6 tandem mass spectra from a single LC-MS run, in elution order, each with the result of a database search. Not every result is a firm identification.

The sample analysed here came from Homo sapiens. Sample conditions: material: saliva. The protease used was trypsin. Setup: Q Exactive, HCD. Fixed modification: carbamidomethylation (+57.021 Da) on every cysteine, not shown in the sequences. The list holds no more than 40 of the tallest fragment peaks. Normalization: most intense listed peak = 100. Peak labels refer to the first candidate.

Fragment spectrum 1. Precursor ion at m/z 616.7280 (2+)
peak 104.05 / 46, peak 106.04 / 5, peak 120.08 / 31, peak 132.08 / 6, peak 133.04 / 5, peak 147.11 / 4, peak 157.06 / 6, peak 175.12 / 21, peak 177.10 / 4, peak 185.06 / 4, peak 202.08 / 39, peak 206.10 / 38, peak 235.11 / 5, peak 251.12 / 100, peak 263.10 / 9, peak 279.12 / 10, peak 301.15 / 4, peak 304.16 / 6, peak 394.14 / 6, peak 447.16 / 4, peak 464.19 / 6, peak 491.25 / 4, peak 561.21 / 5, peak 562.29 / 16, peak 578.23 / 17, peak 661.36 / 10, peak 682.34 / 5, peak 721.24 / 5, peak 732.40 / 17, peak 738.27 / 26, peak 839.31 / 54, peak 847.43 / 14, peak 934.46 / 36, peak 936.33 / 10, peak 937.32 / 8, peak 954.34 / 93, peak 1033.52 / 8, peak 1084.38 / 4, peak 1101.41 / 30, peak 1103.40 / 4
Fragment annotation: nothing assigned
Interpretation: unassigned

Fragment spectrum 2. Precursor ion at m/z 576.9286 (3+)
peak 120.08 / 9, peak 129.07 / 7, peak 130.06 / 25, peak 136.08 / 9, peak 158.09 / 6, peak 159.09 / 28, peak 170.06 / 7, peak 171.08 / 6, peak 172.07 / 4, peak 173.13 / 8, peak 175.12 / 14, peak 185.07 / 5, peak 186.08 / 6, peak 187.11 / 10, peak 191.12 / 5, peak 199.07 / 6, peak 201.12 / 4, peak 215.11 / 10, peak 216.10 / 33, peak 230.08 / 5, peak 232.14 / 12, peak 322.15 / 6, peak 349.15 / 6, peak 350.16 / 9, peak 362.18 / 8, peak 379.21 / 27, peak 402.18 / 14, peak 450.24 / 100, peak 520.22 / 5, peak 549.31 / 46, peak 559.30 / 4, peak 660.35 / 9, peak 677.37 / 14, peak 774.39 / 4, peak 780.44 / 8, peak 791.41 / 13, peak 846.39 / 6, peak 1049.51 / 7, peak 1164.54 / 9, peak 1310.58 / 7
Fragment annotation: nothing assigned
Interpretation: no confident match

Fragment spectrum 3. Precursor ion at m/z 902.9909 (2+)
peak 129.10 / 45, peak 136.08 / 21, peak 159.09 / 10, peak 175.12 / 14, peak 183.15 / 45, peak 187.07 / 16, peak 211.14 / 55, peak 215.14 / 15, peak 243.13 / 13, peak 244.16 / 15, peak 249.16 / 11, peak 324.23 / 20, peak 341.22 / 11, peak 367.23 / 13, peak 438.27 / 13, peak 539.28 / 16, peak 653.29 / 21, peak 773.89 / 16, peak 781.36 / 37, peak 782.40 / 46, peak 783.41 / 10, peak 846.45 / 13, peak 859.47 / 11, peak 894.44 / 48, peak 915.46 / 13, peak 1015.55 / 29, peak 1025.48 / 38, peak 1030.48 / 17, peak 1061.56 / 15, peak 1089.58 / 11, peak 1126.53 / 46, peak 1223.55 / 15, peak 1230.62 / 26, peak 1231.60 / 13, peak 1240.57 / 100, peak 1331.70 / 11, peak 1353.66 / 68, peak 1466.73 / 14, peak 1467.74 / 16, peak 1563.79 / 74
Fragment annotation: 136.08 (imm Y) | 175.12 (y1) | 183.15 (int PL-CO) | 211.14 (int PL) | 324.23 (int PLL) | 341.22 (int LLN) | 438.27 (int PLLN) | 653.29 (y5) | 773.89 (y13-NH3++) | 781.36 (y6) | 782.40 (y13++) | 846.45 (y14++) | 894.44 (y7) | 1025.48 (y8) | 1126.53 (y9) | 1223.55 (y10-NH3) | 1240.57 (y10) | 1353.66 (y11) | 1466.73 (y12) | 1467.74 (y12 M+1) | 1563.79 (y13)
Interpretation: LKPLLNTMIQSNYNR
Probability: 99%

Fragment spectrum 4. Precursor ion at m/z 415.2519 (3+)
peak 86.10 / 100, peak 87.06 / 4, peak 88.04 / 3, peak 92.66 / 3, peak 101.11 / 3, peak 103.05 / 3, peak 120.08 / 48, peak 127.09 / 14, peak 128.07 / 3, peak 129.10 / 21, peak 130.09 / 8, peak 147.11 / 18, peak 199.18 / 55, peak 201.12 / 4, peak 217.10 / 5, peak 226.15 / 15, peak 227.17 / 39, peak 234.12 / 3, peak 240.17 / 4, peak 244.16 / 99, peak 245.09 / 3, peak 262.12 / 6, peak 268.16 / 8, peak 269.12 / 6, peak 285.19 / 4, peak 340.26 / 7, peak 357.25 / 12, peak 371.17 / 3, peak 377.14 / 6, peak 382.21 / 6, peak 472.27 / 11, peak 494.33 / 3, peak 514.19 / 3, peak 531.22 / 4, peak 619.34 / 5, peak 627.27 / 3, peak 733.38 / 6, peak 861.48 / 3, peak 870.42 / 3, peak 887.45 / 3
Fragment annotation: 86.10 (imm L/I) | 88.04 (imm D) | 101.11 (imm K) | 120.08 (imm F) | 129.10 (y1-H2O) | 130.09 (y1-NH3) | 147.11 (y1) | 199.18 (a2) | 227.17 (b2) | 472.27 (y4) | 619.34 (y5) | 861.48 (y7)
Interpretation: IIREIFPDIK
Probability: 80%
Could also be: IIREIFDPIK, 5%
The peaks leave doubt about the order of one residue pair.

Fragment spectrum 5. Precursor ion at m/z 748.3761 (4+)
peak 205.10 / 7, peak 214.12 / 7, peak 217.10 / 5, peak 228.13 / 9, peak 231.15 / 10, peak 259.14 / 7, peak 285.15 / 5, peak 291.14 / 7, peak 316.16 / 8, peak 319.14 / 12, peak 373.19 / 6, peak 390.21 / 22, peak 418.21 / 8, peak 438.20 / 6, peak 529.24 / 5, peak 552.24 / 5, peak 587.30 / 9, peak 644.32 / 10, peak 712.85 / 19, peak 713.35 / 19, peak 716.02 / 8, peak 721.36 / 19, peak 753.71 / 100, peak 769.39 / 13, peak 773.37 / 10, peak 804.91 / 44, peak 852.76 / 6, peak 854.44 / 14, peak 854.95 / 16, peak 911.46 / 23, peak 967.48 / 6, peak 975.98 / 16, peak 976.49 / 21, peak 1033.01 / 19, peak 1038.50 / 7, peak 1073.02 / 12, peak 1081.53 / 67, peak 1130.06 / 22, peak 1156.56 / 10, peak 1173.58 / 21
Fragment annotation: 205.10 (b2) | 214.12 (int NV) | 228.13 (int VQ) | 285.15 (int GVQ) | 291.14 (a4) | 319.14 (b4) | 390.21 (a5) | 418.21 (b5) | 529.24 (b6-NH3) | 552.24 (int PPNEN) | 587.30 (y8++) | 644.32 (y9++) | 712.85 (y10++) | 713.35 (y10++ M+1) | 721.36 (y17+++) | 753.71 (y18+++) | 769.39 (y11++) | 773.37 (y5) | 804.91 (y12++) | 854.44 (y13++) | 854.95 (y13++ M+1) | 911.46 (y14++) | 967.48 (y15-NH3++) | 975.98 (y15++) | 976.49 (y15++ M+1) | 1033.01 (y16++) | 1073.02 (y17-NH3++) | 1081.53 (y17++) | 1130.06 (y18++) | 1156.56 (y8-NH3)
Interpretation: GFGGVQVSPPNENVAIHNPFRPWWER
Probability: 99%

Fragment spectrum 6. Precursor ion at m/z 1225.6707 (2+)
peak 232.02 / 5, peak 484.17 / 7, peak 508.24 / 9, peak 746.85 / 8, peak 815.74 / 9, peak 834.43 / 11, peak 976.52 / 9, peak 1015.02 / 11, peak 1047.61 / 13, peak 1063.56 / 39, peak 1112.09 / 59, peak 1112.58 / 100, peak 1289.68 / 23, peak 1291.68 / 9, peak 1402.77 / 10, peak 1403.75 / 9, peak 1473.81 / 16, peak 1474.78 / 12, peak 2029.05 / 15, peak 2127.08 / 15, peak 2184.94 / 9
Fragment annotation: nothing assigned
Interpretation: none found